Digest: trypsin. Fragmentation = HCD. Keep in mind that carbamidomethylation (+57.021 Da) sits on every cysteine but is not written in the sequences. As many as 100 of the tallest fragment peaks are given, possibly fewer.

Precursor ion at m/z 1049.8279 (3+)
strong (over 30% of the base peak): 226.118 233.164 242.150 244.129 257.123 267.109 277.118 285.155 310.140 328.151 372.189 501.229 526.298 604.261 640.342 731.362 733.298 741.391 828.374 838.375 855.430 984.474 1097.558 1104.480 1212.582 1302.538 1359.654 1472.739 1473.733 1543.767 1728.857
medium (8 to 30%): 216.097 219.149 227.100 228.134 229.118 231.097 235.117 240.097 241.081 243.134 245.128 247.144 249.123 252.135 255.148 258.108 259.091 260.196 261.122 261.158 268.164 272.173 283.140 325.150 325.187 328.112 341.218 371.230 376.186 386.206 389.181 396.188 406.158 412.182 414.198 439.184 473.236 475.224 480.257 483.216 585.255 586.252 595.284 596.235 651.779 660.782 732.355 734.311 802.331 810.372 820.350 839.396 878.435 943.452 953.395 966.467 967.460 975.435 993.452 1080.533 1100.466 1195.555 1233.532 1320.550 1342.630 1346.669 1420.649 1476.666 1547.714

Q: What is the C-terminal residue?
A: Lysine, symbol K.

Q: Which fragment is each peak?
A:
| m/z | ion |
|---|---|
| 260.196 | y(2) |
| 526.298 | y(4) |
| 640.342 | y(5) |
| 741.391 | y(6) |
| 855.430 | y(7) |
| 984.474 | y(8) |
| 1097.558 | y(9) |
| 1212.582 | y(10) |
| 1359.654 | y(11) |
| 1472.739 | y(12) |
| 1543.767 | y(13) |
| 1728.857 | y(15) |
| 244.129 | b(2) |
| 372.189 | b(4) |
| 501.229 | b(5) |
| 828.374 | b(8) |
| 975.435 | b(9) |
| 1104.480 | b(10) |
| 1233.532 | b(11) |
| 1320.550 | b(12) |
| 660.782 | b(12)++ |
| 838.375 | b(16)++ |
| 371.230 | y(3)-H2O |
| 966.467 | y(8)-H2O |
| 1080.533 | y(9)-NH3 |
| 1195.555 | y(10)-NH3 |
| 1342.630 | y(11)-NH3 |
| 226.118 | b(2)-H2O |
| 227.100 | b(2)-NH3 |
| 283.140 | b(3)-H2O |
| 483.216 | b(5)-H2O |
| 810.372 | b(8)-H2O |
| 1302.538 | b(12)-H2O |
| 651.779 | b(12)-H2O++ |
| 473.236 | a(5) |
| 216.097 | internal NT |
| 229.118 | internal DL |
| 231.097 | internal TE |
| 233.164 | internal LF-CO |
| 240.097 | internal GAE-H2O |
| 241.081 | internal EE-H2O |
| 243.134 | internal LE |
| 249.123 | internal EF-CO |
| 257.123 | internal GQA |
| 258.108 | internal GAE |
| 259.091 | internal EE |
| 261.158 | internal LF |
| 267.109 | internal HE |
| 277.118 | internal EF |
| 285.155 | internal VGQ |
| 310.140 | internal EPT-H2O |
| 328.151 | internal EPT |
| 376.186 | internal LFD |
| 386.206 | internal KGAE |
| 406.158 | internal EFE |
| 604.261 | internal PTEFE |
| 1473.733 | y(12) 13C |

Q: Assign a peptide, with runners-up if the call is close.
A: DKGAEPTEFEESVGQALFDLENTNHELK
Confidence: 99%

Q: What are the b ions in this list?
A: b2, b4, b5, b8, b9, b10, b11, b12 and b16.